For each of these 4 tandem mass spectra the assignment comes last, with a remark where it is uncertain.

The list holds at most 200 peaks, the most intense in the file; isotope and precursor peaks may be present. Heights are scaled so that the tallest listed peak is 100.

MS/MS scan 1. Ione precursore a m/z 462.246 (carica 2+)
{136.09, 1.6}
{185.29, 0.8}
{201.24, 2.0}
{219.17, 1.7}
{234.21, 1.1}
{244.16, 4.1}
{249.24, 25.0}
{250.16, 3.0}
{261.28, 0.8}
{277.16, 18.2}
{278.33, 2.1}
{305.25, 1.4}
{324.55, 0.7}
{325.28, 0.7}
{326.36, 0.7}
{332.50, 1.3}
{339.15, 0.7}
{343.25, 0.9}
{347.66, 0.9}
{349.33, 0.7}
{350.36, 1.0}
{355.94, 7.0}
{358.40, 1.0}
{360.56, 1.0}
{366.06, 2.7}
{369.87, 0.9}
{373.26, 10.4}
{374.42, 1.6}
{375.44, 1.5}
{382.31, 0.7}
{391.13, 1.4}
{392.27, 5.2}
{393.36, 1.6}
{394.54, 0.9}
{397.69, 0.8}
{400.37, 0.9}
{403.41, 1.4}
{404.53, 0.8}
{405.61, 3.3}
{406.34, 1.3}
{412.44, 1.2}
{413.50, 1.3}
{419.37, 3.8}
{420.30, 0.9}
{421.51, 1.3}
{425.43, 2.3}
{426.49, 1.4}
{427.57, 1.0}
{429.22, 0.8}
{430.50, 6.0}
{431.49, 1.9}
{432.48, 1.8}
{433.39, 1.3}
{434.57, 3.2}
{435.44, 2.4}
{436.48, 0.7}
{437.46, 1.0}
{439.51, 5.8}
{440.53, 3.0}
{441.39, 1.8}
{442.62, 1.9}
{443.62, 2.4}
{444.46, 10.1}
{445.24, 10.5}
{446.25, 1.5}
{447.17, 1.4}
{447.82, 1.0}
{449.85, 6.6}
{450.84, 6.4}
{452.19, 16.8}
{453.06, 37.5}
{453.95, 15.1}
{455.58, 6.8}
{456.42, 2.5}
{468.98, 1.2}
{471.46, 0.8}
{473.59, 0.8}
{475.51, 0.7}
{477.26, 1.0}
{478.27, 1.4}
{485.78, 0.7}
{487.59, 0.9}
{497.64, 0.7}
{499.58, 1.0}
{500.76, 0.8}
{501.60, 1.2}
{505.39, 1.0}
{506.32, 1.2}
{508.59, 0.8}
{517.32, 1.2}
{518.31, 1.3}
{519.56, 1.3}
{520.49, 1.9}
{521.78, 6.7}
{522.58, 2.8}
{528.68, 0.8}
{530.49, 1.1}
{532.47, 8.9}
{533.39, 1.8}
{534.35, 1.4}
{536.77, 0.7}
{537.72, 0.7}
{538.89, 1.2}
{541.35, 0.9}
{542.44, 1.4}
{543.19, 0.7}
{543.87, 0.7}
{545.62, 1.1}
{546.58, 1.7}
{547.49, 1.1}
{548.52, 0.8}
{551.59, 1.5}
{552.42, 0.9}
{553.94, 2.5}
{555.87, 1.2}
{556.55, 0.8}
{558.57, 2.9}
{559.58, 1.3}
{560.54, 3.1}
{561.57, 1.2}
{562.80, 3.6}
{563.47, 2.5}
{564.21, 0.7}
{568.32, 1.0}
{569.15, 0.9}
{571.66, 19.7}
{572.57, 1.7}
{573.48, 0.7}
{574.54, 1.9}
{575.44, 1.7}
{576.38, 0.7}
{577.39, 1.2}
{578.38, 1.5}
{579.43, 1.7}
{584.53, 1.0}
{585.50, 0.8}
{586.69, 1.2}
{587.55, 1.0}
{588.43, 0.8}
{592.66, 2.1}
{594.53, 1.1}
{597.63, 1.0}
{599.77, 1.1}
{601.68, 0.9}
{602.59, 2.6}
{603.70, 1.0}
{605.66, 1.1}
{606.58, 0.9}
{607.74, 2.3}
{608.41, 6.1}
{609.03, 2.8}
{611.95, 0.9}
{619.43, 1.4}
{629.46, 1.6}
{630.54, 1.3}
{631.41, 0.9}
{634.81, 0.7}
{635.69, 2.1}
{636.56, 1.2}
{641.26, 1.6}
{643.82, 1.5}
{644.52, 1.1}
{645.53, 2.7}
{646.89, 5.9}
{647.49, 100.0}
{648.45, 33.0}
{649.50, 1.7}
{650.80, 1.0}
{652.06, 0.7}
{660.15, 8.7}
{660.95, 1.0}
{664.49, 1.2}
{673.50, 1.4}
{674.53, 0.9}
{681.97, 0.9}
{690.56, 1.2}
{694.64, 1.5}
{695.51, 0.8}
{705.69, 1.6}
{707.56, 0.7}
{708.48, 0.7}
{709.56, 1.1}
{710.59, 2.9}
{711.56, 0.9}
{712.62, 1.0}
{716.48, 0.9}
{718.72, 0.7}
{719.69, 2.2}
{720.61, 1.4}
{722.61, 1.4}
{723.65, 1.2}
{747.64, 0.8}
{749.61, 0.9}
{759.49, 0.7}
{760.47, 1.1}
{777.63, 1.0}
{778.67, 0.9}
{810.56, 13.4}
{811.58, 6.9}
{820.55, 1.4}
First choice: LYDLNASK
Probability: 0.70
Assignments:
* 249.24 = a2
* 277.16 = b2
* 392.27 = b3
* 393.36 = b3 iso1
* 419.37 = y4
* 420.30 = y4 iso1
* 453.06 = prec-H2O 2+
* 532.47 = y5
* 533.39 = y5 iso1
* 647.49 = y6
* 648.45 = y6 iso1
* 810.56 = y7
* 811.58 = y7 iso1

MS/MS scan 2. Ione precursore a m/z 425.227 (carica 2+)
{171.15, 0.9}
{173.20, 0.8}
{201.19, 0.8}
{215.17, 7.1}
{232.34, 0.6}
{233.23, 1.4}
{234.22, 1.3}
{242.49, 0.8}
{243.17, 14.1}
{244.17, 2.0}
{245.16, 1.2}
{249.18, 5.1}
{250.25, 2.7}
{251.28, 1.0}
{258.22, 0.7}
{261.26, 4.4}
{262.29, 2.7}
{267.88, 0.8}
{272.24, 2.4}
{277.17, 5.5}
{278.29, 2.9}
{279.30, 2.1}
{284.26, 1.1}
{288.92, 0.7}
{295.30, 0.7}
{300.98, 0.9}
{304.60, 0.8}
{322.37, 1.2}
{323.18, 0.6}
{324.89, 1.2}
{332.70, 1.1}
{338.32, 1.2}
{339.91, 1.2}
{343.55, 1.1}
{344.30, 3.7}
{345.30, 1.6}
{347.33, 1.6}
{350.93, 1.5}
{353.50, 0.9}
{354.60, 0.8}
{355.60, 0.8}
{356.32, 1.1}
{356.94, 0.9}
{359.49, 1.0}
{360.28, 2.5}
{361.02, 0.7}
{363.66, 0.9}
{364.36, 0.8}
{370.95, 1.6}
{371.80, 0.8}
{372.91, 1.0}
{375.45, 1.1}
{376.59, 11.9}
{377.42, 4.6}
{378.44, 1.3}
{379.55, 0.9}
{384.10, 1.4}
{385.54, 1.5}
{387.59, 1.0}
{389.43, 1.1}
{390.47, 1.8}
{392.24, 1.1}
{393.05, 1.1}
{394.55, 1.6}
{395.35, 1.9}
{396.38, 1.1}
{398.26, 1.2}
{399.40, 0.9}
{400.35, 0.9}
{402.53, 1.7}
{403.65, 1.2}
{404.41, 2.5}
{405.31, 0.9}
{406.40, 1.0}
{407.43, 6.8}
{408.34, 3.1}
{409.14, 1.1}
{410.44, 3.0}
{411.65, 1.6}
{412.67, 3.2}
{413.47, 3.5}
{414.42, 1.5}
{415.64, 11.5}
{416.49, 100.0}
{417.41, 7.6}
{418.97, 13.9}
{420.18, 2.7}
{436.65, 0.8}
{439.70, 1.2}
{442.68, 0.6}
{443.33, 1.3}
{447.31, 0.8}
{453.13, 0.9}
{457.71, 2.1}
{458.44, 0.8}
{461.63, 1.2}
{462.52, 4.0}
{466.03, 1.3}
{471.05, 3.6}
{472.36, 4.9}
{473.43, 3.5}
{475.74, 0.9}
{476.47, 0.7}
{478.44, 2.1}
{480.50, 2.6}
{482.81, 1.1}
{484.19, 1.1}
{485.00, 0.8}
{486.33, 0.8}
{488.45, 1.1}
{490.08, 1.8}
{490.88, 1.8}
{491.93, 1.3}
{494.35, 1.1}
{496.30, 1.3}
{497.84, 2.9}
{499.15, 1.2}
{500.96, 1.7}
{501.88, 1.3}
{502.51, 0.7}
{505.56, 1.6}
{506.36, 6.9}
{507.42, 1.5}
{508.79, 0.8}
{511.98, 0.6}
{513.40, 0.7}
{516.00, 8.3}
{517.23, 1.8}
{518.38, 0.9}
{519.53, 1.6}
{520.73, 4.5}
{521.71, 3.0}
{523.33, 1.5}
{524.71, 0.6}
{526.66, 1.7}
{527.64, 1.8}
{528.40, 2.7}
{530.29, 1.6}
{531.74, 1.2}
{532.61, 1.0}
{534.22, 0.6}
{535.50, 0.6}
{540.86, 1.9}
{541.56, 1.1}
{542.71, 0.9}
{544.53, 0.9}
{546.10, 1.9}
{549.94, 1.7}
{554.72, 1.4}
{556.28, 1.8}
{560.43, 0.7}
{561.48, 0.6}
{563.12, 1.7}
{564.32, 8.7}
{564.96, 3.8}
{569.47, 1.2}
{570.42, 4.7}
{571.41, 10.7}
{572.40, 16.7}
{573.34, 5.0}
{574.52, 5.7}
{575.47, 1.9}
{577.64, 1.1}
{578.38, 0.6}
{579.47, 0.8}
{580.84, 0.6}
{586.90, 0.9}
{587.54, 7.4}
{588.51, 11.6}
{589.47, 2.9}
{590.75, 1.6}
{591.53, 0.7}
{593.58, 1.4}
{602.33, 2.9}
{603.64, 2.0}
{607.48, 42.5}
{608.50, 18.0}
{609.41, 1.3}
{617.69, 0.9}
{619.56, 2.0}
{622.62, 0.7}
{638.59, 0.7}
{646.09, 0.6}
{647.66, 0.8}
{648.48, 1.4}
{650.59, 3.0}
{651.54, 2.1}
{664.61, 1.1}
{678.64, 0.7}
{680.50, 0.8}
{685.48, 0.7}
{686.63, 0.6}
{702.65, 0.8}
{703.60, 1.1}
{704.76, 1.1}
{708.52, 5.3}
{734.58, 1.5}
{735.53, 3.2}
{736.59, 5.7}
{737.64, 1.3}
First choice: IETSFPR
Probability: 0.55
Assignments:
* 215.17 = a2
* 243.17 = b2
* 272.24 = y2
* 344.30 = b3
* 416.49 = prec-H2O 2+
* 506.36 = y4
* 507.42 = y4 iso1
* 607.48 = y5
* 608.50 = y5 iso1

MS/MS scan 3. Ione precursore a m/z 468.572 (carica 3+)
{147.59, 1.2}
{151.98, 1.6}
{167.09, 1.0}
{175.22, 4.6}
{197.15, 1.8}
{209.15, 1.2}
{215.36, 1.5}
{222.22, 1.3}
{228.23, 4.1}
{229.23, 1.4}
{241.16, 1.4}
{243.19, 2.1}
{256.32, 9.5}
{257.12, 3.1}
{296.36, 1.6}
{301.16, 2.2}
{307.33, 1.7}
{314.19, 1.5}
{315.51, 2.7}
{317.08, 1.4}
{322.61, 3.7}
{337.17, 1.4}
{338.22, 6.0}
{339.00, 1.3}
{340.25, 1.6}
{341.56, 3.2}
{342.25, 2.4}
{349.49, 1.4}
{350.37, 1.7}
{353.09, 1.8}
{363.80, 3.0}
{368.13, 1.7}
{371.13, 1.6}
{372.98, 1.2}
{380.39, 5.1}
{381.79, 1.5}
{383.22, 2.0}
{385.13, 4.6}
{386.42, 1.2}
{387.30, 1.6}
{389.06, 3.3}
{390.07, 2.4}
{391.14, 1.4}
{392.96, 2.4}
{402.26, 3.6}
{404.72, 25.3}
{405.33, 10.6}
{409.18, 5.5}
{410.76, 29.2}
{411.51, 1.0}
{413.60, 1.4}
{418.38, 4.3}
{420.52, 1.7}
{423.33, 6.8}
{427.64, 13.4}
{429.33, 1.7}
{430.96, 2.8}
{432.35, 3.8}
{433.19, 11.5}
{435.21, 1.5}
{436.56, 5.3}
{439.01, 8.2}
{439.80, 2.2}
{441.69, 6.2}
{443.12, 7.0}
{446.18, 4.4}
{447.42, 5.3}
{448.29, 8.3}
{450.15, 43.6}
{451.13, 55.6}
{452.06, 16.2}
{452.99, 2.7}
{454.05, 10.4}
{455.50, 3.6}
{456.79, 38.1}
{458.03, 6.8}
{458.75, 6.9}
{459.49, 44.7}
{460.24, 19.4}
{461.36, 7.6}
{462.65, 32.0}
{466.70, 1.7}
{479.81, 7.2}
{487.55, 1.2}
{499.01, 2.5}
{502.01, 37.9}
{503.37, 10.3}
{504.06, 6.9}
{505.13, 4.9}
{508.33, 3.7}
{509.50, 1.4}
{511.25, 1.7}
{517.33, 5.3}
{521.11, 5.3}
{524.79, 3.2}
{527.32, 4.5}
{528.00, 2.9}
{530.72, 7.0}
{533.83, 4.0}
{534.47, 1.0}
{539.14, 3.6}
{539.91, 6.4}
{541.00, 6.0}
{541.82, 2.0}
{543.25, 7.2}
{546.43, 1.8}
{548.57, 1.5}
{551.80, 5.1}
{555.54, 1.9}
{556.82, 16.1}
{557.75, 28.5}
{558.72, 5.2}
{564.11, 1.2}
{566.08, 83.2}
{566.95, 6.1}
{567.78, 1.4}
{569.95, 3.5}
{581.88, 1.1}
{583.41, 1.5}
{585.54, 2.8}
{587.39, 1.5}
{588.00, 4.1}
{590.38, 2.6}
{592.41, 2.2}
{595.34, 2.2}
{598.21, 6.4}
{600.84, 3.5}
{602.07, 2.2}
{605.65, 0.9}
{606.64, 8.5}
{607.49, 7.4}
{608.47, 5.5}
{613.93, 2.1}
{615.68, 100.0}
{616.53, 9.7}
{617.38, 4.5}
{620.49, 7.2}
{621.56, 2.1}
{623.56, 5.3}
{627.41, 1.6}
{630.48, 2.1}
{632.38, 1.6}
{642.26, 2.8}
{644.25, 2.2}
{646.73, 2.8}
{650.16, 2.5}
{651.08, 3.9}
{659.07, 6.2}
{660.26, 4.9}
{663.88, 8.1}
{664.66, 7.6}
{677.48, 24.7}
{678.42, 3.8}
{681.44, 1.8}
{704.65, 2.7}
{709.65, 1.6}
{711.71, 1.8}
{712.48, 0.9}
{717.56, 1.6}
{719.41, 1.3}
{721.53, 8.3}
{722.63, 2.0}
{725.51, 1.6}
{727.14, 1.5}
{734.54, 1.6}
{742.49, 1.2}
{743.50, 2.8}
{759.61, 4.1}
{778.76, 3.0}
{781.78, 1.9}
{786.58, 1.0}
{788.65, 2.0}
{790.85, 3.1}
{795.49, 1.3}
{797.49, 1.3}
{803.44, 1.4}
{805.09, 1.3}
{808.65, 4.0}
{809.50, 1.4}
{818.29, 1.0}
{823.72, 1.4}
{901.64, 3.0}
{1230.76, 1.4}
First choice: no confident match

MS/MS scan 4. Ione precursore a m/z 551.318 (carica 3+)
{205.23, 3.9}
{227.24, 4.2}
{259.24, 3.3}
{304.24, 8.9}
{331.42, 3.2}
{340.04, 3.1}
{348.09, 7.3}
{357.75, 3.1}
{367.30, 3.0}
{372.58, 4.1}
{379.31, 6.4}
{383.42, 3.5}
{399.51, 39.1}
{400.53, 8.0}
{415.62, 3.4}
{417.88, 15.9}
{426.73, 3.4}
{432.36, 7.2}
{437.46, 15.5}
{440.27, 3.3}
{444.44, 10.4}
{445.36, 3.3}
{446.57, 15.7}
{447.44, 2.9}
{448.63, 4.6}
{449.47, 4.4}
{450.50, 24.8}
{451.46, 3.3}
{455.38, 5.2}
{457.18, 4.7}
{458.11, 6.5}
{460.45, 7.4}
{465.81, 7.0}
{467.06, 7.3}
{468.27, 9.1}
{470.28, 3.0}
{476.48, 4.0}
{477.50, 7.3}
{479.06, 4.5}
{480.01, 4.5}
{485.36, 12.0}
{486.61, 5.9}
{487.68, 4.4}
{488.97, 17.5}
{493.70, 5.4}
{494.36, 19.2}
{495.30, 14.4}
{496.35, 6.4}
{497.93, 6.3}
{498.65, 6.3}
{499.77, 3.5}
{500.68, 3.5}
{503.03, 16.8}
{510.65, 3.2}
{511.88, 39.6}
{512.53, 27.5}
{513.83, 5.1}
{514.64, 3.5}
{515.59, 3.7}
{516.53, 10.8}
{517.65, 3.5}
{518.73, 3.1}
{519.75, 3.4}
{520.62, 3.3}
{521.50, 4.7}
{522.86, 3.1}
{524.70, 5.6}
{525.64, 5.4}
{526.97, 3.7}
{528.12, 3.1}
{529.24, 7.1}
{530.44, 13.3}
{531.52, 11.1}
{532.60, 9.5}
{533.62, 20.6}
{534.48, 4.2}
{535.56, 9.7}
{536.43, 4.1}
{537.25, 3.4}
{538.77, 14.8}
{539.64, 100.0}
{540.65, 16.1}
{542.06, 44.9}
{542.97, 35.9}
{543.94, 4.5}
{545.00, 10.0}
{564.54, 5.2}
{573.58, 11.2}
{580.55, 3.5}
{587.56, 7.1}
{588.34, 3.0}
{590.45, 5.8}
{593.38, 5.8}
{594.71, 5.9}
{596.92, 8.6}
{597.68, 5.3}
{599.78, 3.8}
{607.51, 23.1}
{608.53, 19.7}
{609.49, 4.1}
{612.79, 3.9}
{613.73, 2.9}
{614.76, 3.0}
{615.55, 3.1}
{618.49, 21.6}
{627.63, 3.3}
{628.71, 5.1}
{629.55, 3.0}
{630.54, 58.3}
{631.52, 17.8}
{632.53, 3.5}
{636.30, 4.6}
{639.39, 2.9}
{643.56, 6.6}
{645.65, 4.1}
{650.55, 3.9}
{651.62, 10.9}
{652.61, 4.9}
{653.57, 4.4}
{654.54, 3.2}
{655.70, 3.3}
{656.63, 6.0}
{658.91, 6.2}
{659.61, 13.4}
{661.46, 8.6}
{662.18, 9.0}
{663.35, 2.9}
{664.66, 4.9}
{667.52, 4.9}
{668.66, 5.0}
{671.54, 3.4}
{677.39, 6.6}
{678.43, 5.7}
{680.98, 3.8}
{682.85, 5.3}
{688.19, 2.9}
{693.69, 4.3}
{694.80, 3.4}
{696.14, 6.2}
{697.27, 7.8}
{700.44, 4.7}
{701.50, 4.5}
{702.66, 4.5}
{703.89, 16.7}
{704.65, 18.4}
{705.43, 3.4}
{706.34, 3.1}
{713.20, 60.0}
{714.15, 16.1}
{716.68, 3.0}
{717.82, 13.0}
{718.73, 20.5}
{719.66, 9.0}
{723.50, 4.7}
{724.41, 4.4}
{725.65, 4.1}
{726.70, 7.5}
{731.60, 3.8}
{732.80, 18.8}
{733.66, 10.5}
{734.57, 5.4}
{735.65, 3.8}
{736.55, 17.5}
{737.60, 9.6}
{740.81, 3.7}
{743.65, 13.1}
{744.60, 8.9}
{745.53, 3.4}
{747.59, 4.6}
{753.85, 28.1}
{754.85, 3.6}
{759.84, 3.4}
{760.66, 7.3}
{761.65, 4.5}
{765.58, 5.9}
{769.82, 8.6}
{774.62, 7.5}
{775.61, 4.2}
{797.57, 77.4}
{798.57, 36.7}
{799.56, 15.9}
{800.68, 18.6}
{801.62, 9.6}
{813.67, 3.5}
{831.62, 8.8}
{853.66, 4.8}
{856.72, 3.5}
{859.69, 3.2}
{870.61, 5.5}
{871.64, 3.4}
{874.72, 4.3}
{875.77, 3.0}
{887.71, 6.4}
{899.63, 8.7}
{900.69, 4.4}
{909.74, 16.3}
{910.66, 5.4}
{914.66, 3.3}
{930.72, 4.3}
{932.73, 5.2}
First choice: HILISGGSSGIGLELAK
Probability: 0.90
Mods: none; Chemical formula: C73H126N20O23; Theoretical neutral mass: 1650.9305 Da; Matched intensity: 12%; Bonds covered: 9 of 16
Assignments:
* 444.44 = y9 2+
* 511.88 = b11 2+
* 516.53 = y11 2+
* 545.00 = y12 2+
* 596.92 = b13 2+
* 630.54 = y6
* 631.52 = y6 iso1
* 661.46 = b14 2+
* 717.82 = b15 2+
* 743.65 = y7
* 800.68 = y8
* 801.62 = y8 iso1

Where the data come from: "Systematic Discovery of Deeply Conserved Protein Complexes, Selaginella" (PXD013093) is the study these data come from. The sample under study is from Selaginella moellendorffii. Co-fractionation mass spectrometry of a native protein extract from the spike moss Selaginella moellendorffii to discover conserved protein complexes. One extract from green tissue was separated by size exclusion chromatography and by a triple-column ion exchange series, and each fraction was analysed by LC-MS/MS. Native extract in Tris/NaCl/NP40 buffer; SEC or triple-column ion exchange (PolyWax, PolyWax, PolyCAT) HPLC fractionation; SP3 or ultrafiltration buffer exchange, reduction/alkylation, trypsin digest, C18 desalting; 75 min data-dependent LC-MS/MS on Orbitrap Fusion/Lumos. Recorded for this sample: run type: fraction series; material: green tissue; extract: native protein extract, size exclusion chromatography; fraction: SEC fraction 20. Proteolytic enzyme: trypsin. Instrument: Orbitrap Fusion Lumos. Fragment tolerance: 0.5 m/z.